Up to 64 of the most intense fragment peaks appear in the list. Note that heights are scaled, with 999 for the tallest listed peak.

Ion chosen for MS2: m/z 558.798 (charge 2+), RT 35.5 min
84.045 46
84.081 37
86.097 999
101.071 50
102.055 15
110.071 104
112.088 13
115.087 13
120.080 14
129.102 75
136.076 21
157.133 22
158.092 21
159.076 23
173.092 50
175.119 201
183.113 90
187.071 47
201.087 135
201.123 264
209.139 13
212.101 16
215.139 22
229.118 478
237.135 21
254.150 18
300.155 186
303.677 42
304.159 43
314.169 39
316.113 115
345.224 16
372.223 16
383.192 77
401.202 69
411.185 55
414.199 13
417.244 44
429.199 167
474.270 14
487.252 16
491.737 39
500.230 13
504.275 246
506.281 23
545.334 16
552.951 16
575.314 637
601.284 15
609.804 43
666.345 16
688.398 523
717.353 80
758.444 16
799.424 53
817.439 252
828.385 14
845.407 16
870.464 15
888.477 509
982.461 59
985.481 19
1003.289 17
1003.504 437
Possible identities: {"IDAEIASLER": 0.99}
Theoretical neutral mass: 1115.5823 Da; Intensity explained: 84%; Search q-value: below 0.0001; Order not shown by the fragments: none
Peak identities:
84.045 → immonium E-H2O
86.097 → immonium L/I
102.055 → immonium E
112.088 → immonium R-NH3
158.092 → y1-NH3
159.076 → int AS
173.092 → int AE-CO
175.119 → y1
187.071 → int DA
201.087 → int AE
201.123 → a2
229.118 → b2
300.155 → b3
304.159 → y2
314.169 → int AEI
316.113 → int DAE
401.202 → a4
411.185 → b4-H2O
417.244 → y3
429.199 → b4
487.252 → y4-NH3
504.275 → y4
575.314 → y5
688.398 → y6
799.424 → y7-H2O
817.439 → y7
870.464 → y8-H2O
888.477 → y8
1003.504 → y9

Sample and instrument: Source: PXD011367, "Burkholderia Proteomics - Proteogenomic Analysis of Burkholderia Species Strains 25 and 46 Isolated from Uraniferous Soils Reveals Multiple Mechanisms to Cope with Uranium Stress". Species sampled: Burkholderia sp. H5.7(2011). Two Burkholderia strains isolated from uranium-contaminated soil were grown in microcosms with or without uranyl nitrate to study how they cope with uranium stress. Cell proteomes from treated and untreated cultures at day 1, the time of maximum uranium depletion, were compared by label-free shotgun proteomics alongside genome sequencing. Protease: trypsin. Data were collected on Q Exactive.